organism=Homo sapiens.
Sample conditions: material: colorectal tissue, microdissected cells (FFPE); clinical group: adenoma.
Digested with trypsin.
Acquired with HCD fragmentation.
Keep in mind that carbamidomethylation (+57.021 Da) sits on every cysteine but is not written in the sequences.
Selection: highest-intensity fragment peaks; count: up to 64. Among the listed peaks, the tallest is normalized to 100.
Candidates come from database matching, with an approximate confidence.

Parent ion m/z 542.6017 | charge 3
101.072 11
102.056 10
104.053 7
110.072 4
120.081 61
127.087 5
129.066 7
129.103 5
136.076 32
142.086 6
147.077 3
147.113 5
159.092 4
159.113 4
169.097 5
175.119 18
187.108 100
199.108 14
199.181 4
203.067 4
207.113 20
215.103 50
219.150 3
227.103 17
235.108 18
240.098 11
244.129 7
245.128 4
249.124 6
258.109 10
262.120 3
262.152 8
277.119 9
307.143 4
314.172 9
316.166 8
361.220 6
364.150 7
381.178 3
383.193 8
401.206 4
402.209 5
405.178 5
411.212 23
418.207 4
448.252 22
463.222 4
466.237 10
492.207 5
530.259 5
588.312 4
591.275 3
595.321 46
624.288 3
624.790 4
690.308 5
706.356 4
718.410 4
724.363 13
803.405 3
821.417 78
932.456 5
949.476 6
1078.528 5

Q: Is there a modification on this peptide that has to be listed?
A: None to report.

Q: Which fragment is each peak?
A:
  101.072 imm Q
  102.056 imm E
  120.081 imm F
  175.119 y1
  187.108 a2
  199.108 int(PE-CO)
  207.113 int(SF-CO)
  215.103 b2
  227.103 int(PE)
  235.108 int(SF)
  240.098 int(EQ-H2O)
  245.128 y2-NH3
  249.124 int(FE-CO)
  258.109 int(EQ)
  262.152 y2
  277.119 int(FE)
  314.172 b3
  361.220 y3
  364.150 int(SFE)
  383.193 b4-H2O
  401.206 b4
  402.209 y7-H2O++
  405.178 int(FEQ)
  411.212 y7++
  448.252 y4
  463.222 int(VSFE)
  466.237 y8-H2O++
  492.207 int(SFEQ)
  530.259 b5-H2O
  595.321 y5
  724.363 y6
  803.405 y7-H2O
  821.417 y7
  932.456 y8-NH3
  949.476 y8
  1078.528 y9

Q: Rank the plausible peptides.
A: DVVSFEQPEFSVSR
Chance of being right: 0.99
Other candidates: none close

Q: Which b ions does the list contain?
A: b2, b3 and b4.

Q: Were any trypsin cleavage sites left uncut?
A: No site was missed.

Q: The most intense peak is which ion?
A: The peak at m/z 187.108 is the ion a2, which here means the first 2 residues (DV), charge 1+, minus CO.

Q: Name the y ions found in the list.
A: y1, y2, y3, y4, y5, y6, y7, y8 and y9.